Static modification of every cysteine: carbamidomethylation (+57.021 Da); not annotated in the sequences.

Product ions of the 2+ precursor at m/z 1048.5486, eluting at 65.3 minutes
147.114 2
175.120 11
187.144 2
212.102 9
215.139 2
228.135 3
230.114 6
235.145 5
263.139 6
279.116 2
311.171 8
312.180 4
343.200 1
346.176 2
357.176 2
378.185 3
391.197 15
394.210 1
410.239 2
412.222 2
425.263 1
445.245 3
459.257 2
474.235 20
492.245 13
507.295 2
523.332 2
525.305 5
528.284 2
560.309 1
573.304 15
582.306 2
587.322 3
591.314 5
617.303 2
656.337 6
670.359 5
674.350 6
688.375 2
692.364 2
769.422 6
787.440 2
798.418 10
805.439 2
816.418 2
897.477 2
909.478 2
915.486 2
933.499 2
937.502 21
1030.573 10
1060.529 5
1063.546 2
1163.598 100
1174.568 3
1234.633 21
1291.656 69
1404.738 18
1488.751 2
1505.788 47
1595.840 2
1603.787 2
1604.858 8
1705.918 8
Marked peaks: 175.120 (y1 +R); 312.180 (y2 +H); 425.263 (y3 +L); 656.337 (y5 +CA); 769.422 (y6 +I); 937.502 (y8 +PA); 1163.598 (y10 +PE); 582.306 (y10++); 1234.633 (y11 +A); 1291.656 (y12 +G); 1404.738 (y13 +L); 1505.788 (y14 +T); 1604.858 (y15 +V); 1705.918 (y16 +T); 263.139 (b2 +YV); 391.197 (b3 +Q); 492.245 (b4 +T); 591.314 (b5 +V); 692.364 (b6 +T); 805.439 (b7 +L); 933.499 (b9 +GA); 1030.573 (b10 +P); 1488.751 (y14-NH3); 474.235 (b4-H2O); 573.304 (b5-H2O); 674.350 (b6-H2O); 787.440 (b7-H2O); 915.486 (b9-H2O); 235.145 (a2); 187.144 (TL-CO internal); 212.102 (QT-H2O internal); 215.139 (TL internal); 228.135 (VQ internal); 230.114 (QT internal); 343.200 (TLGA internal)
Best hit: YVQTVTLGAPEPAICALHR (99%)
Molecular formula: C93H150N26O27S
Calculated mass: 2095.0884 Da
Mass error: -2.8 ppm
Bonds covered: 15 of 18
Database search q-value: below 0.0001
Species: Myxococcus xanthus
Stretches of unproven order: Y1-V2, P12-A13, C15-A16

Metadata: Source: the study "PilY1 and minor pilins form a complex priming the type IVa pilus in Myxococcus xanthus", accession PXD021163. Source organism: Myxococcus xanthus DK 1622. Experimental condition: strain: DK1622 derivative. Proteolysis was carried out with trypsin. The experiment used Q Exactive as its mass spectrometer.